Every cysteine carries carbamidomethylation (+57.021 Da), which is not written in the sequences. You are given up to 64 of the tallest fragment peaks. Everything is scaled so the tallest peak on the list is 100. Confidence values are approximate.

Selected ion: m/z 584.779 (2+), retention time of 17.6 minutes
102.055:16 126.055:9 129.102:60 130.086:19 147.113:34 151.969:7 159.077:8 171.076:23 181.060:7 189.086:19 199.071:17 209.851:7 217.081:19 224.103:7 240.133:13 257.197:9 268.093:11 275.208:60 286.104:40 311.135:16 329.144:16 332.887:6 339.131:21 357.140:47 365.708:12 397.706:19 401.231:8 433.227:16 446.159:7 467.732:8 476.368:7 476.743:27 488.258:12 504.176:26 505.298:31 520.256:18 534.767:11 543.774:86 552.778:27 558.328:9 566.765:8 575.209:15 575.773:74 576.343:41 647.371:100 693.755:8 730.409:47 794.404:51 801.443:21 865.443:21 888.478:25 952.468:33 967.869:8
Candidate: ESSAM(+15.99)AATEKK
Assignment confidence: 0.99
Modified residues: oxidation on M5 | Chemical formula: C46H81N13O20S | Theoretical neutral mass: 1167.5442 Da | Matched intensity: 74% | Bond coverage: 8 of 10 | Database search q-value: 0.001
Labelled peaks: a1 102.06, y1-H2O 129.10, y1-NH3 130.09, y1 147.11, int SA 159.08, a2 189.09, b2-H2O 199.07, b2 217.08, y2-H2O 257.20, y2 275.21, b3-H2O 286.10, b4-H2O 357.14, y7-CH4SO^2 365.71, y7^2 397.71, y8^2 433.23, y9-H2O^2 467.73, y9^2 476.74, y10-CH4SO^2 488.26, b5-H2O 504.18, y4 505.30, y10^2 520.26, precursor-CH4SO^2 552.78, y5-H2O 558.33, b6-H2O 575.21, precursor-H2O^2 575.77, y6 647.37, y7-CH4SO 730.41, y7 794.40, y8-CH4SO 801.44, y8 865.44, y9-CH4SO 888.48, y9 952.47

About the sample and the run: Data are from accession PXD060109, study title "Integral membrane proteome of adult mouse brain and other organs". The sample was obtained from Mus musculus. Sample conditions: genotype: wild type; material: heart; extract: integral membrane fraction (carbonate-extracted); time: adult. Cleavage enzyme: trypsin.